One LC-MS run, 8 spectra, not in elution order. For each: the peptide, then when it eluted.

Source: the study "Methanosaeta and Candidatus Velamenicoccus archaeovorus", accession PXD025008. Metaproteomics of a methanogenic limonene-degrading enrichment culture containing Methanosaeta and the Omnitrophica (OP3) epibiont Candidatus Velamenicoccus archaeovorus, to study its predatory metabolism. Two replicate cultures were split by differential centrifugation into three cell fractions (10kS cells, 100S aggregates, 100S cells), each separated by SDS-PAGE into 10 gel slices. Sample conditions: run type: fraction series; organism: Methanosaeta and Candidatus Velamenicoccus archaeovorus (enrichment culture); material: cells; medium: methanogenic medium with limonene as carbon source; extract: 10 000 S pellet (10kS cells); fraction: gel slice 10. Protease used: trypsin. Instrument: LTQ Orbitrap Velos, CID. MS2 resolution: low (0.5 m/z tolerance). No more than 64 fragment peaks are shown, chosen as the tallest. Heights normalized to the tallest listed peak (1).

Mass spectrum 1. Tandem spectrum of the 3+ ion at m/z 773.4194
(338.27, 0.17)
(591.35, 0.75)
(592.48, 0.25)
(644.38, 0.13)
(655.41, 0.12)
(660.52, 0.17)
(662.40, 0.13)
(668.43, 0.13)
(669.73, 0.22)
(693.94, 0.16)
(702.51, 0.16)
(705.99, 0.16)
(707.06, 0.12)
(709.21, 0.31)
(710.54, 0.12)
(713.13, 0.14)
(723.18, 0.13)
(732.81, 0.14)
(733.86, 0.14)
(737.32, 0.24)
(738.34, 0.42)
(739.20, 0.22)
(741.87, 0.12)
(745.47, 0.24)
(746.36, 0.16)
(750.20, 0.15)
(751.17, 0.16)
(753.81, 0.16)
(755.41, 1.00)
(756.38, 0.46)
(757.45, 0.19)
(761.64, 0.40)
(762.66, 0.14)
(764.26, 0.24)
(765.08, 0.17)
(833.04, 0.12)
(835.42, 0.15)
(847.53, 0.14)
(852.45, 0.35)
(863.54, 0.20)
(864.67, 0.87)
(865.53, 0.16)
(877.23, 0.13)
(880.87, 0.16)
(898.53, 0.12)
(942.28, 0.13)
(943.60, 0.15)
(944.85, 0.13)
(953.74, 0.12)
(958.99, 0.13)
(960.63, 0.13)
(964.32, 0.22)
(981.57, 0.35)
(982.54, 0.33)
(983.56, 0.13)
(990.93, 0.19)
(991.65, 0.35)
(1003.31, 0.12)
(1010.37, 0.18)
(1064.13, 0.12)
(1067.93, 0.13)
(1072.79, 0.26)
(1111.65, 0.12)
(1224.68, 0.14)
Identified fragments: 338.27 is y2 +YR, 591.35 is y5 +PGV, 738.34 is y6 +F, 852.45 is y7 +N, 1010.37 is y18^2, 655.41 is b7, 1111.65 is b11, 1224.68 is b12 +L, 733.86 is b14^2 +IE, 864.67 is b16^2 +NF, 1072.79 is b20^2, 835.42 is y7-NH3, 863.54 is b9-H2O, 981.57 is y8 or y17^2, 592.48 is y5 13C, 739.20 is y6 13C
Putative peptide: EAVGGQILLTELIENFPGVYR
How sure: 99%
RT: 76.1 min

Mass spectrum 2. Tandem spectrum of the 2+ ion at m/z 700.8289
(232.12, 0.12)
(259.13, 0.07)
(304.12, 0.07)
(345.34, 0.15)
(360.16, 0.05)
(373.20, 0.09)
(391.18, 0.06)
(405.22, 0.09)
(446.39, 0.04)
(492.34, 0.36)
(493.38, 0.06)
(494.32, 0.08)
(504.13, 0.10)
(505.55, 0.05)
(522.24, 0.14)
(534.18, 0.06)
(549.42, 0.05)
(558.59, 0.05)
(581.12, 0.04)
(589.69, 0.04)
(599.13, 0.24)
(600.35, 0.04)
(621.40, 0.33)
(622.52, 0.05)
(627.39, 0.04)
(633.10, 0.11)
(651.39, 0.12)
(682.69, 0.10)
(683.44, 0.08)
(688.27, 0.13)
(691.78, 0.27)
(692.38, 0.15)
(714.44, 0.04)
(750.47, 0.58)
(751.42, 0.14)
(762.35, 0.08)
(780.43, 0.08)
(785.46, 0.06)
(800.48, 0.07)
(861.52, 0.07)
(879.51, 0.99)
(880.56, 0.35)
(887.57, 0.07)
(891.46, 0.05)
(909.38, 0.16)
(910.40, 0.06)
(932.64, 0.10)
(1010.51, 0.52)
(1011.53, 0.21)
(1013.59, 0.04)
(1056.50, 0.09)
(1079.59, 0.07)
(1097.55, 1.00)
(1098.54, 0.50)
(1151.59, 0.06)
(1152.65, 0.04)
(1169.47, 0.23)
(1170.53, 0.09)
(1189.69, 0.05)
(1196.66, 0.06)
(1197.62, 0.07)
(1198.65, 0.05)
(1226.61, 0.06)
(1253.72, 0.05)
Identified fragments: 232.12 is y2 +GR, 345.34 is y3 +L, 492.34 is y4 +F, 621.40 is y5 +E, 750.47 is y6 +E, 879.51 is y7 +E, 1010.51 is y8 +M, 1097.55 is y9 +S, 549.42 is y9^2, 1196.66 is y10 +V, 599.13 is y10^2, 1253.72 is y11 +G, 627.39 is y11^2, 304.12 is b3 +FGV, 391.18 is b4 +S, 522.24 is b5 +M, 651.39 is b6 +E, 780.43 is b7 +E, 909.38 is b8 +E, 1056.50 is b9 +F, 1169.47 is b10 +L, 1226.61 is b11 +G, 861.52 is y7-H2O, 1079.59 is y9-H2O, 373.20 is b4-H2O, 504.13 is b5-H2O, 762.35 is b7-H2O, 891.46 is b8-H2O, 1151.59 is b10-H2O, 494.32 is a5, 691.78 is precursor-H2O^2, 493.38 is y4 13C, 622.52 is y5 13C, 751.42 is y6 13C, 880.56 is y7 13C, 910.40 is b8 13C, 1011.53 is y8 13C, 1098.54 is y9 13C, 1152.65 is b10-H2O 13C, 1170.53 is b10 13C
Putative peptide: FGVSMEEEFLGR
How sure: 99%
RT: 61.2 min

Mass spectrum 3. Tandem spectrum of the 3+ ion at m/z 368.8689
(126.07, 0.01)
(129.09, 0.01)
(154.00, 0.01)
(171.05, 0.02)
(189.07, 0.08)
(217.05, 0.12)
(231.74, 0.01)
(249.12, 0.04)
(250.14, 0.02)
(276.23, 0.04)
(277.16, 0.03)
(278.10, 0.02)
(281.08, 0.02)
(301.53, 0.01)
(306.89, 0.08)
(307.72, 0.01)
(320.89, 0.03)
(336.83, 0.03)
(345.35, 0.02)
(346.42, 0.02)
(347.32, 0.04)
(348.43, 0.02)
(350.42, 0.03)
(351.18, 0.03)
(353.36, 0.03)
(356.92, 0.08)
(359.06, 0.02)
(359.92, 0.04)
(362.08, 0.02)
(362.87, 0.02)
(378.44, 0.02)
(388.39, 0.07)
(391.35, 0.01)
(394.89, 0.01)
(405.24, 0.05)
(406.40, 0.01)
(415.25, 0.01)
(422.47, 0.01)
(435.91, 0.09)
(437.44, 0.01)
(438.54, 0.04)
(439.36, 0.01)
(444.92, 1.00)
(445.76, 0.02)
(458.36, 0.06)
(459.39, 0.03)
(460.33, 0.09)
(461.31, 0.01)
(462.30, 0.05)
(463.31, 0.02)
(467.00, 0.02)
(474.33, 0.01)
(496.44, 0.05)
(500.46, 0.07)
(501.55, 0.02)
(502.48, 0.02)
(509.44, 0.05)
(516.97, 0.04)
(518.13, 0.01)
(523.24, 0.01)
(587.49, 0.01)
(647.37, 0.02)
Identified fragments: 276.23 is y2 +TR, 405.24 is y3 +E, 647.37 is y5 +EL, 444.92 is y7^2 +IK, 509.44 is y8^2 +E, 217.05 is b2 +SE, 458.36 is b4 +IK, 435.91 is y7-H2O^2, 189.07 is a2, 406.40 is y3 13C
Putative peptide: SEIKELETR
How sure: 99%
RT: 21.4 min

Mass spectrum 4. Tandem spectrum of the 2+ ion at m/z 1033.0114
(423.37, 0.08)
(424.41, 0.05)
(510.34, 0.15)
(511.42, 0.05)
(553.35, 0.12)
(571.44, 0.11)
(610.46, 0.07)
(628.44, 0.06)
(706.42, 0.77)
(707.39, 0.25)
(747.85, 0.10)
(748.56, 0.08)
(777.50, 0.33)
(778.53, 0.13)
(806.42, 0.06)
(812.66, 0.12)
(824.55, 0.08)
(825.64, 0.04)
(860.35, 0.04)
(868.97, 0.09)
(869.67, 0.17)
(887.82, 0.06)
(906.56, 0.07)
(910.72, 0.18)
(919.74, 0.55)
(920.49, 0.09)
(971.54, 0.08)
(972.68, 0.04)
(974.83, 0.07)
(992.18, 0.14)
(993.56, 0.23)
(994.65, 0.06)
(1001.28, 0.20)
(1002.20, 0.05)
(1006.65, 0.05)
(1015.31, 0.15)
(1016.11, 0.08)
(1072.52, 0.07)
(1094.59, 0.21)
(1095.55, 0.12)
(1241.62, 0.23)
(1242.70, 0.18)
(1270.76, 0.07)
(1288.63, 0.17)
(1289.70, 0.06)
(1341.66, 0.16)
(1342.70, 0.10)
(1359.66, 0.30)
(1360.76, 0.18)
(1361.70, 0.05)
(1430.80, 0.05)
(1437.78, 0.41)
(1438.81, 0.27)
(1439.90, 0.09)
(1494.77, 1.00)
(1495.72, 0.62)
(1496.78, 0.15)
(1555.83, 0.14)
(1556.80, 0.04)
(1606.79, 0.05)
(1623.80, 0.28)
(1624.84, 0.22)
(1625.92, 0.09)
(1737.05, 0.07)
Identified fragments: 423.37 is y3 +FEK, 510.34 is y4 +S, 706.42 is y6 +PV, 777.50 is y7 +A, 906.56 is y8 +E, 993.56 is y9 +S, 1094.59 is y10 +T, 1241.62 is y11 +M[+15.9949], 1437.78 is y13 +PV, 1494.77 is y14 +G, 747.85 is y14^2, 1623.80 is y15 +E, 812.66 is y15^2, 868.97 is y16^2 +L, 919.74 is y17^2 +T, 571.44 is b5, 628.44 is b6 +G, 824.55 is b8 +PV, 971.54 is b9 +M[+15.9949], 1072.52 is b10 +T, 1288.63 is b12 +SE, 1359.66 is b13 +A, 1555.83 is b15 +PV, 1606.79 is y15-NH3, 910.72 is y17-H2O^2, 553.35 is b5-H2O, 610.46 is b6-H2O, 806.42 is b8-H2O, 1270.76 is b12-H2O, 1341.66 is b13-H2O, 511.42 is y4 13C, 778.53 is y7 13C, 825.64 is b8 13C, 972.68 is b9 13C, 994.65 is y9 13C, 1095.55 is y10 13C, 1242.70 is y11 13C, 1289.70 is b12 13C, 1360.76 is b13 13C, 1438.81 is y13 13C, 1495.72 is y14 13C, 1556.80 is b15 13C
Putative peptide: VQTLEGPVM[+15.9949]TSEAPVSFEK
How sure: 99%
RT: 47.2 min

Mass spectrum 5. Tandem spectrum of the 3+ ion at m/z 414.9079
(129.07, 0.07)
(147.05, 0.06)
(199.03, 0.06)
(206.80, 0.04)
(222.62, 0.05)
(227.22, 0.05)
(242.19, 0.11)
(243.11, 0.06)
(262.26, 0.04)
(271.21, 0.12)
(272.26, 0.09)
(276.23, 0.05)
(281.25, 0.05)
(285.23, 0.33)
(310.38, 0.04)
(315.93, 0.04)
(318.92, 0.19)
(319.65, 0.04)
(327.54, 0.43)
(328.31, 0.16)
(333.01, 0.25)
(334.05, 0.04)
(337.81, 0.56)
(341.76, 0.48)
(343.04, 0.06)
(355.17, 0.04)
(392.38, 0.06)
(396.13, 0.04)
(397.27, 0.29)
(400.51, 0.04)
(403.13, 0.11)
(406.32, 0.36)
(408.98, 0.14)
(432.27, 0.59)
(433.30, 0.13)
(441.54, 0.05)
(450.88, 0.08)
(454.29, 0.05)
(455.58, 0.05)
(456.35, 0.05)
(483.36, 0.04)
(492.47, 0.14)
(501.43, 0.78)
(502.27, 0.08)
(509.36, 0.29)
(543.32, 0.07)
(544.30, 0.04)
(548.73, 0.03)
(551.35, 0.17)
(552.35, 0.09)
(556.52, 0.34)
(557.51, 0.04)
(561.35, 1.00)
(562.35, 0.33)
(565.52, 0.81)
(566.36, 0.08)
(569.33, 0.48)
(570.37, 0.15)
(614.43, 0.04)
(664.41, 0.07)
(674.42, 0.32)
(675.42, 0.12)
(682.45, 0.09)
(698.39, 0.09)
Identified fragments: 147.05 is y1 +K, 432.27 is y3 +VW, 561.35 is y4 +E, 674.42 is y5 +I, 337.81 is y5^2, 450.88 is y7^2 +PE, 501.43 is y8^2 +T, 565.52 is y9^2 +K, 242.19 is b2 +LK, 569.33 is b5 +TPE, 285.23 is b5^2, 682.45 is b6 +I, 341.76 is b6^2, 406.32 is b7^2 +E, 129.07 is y1-H2O, 543.32 is y4-H2O, 492.47 is y8-H2O^2, 551.35 is b5-H2O, 664.41 is b6-H2O, 397.27 is b7-H2O^2, 408.98 is precursor-H2O^3, 433.30 is y3 13C, 562.35 is y4 13C, 570.37 is b5 13C, 675.42 is y5 13C
Putative peptide: LKTPEIEVWK
How sure: 99%
RT: 43.1 min

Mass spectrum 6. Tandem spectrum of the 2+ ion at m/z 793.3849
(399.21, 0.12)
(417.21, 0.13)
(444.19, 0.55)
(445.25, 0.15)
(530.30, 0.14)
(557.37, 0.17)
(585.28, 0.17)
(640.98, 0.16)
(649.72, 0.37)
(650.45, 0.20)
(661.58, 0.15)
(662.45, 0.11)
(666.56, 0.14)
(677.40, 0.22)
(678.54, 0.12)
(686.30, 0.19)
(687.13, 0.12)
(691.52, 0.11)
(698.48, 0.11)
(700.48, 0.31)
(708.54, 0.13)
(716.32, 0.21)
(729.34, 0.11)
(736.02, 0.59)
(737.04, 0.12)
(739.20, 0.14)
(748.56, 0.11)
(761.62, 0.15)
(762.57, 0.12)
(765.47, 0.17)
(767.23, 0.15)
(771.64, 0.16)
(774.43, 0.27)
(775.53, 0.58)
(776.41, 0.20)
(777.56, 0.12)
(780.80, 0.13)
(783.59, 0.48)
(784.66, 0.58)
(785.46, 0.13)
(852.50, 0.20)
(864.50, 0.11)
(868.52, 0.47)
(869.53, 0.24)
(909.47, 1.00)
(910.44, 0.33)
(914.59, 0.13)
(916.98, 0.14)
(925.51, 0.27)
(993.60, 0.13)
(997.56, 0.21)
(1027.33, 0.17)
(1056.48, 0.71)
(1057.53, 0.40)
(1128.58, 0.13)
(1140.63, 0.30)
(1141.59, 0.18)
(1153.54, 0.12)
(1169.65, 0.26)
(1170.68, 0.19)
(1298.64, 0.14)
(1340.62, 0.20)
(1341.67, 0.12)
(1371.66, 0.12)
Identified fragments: 852.50 is y7, 909.47 is y8 +G, 1056.48 is y9 +F, 1169.65 is y10 +L, 1298.64 is y11 +E, 649.72 is y11^2, 700.48 is y12^2 +T, 417.21 is b3 +WTE, 530.30 is b4 +L, 677.40 is b5 +F, 1340.62 is b11, 399.21 is b3-H2O, 716.32 is b6-H2O, 784.66 is precursor-H2O^2, 678.54 is b5 13C, 910.44 is y8 13C, 1057.53 is y9 13C, 1170.68 is y10 13C, 1341.67 is b11 13C
Putative peptide: WTELFGGEYKEAR
How sure: 99%
RT: 47.6 min

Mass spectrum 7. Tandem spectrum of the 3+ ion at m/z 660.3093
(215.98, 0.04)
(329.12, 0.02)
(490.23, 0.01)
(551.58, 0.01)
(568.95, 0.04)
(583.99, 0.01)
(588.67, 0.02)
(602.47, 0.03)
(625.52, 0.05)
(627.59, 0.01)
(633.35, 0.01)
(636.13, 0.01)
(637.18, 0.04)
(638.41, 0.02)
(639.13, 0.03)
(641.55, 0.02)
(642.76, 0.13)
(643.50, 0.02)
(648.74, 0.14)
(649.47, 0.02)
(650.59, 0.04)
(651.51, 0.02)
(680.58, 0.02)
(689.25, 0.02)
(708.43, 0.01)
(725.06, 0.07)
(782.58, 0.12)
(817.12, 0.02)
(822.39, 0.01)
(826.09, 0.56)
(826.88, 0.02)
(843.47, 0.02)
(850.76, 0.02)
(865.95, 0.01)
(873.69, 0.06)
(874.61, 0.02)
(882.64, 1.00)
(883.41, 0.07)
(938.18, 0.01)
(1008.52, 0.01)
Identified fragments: 637.18 is y5, 568.95 is y10^2, 689.25 is y12^2 +QL, 725.06 is y13^2 +A, 782.58 is y14^2 +D, 826.09 is y15^2 +S, 882.64 is y16^2 +L, 215.98 is b2 +SQ, 329.12 is b3 +L
Putative peptide: SQLSDAQLKGENAM[+15.9949]EEGR
How sure: 99%
RT: 26.2 min

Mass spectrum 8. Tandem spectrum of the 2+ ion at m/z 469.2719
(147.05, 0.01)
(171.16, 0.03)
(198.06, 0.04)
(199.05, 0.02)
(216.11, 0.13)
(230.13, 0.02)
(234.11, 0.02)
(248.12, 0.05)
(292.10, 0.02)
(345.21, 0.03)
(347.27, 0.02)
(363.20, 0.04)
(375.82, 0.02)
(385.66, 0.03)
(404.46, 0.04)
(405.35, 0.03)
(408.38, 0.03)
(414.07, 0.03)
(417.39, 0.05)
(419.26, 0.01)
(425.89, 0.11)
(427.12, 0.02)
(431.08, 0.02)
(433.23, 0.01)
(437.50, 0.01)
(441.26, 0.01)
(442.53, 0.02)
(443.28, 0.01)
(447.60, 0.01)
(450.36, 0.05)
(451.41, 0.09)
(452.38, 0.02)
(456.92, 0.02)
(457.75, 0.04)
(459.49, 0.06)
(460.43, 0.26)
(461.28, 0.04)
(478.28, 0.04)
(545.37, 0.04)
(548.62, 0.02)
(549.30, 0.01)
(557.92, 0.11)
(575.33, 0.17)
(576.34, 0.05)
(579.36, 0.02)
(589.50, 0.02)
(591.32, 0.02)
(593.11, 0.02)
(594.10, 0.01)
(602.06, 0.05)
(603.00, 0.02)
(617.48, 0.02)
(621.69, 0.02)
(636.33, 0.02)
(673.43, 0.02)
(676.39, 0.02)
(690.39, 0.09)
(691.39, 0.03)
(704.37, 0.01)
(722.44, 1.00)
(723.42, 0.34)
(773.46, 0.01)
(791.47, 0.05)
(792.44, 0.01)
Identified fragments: 248.12 is y2 +TK, 347.27 is y3 +V, 575.33 is y5 +DL, 722.44 is y6 +F, 425.89 is y7^2 +K, 216.11 is b2 +SK, 363.20 is b3 +F, 478.28 is b4 +D, 591.32 is b5 +L, 690.39 is b6 +V, 791.47 is b7 +T, 198.06 is b2-H2O, 345.21 is b3-H2O, 576.34 is y5 13C, 691.39 is b6 13C, 723.42 is y6 13C, 792.44 is b7 13C
Putative peptide: SKFDLVTK
How sure: 99%
RT: 24.4 min